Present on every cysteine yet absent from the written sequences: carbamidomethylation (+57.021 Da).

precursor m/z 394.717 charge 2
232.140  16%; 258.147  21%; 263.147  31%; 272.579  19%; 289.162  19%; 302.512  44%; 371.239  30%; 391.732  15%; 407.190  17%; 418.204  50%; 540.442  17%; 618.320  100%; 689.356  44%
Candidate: VASLEGGR
ID confidence: very strong, 99%
PTMs: none | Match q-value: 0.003 | Protein match: Transmembrane protein 132A (TMEM132A, Q24JP5) | Species: Homo sapiens | Residues the ladder does not order: G7-R8
Annotated peaks: 232.140: y2 | 289.162: y3 | 418.204: y4 | 618.320: y6 | 689.356: y7 | 258.147: b3

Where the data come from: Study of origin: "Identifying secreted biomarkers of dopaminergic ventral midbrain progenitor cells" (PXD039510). Source species: Homo sapiens. Cleaved with trypsin. Dissociation method: HCD.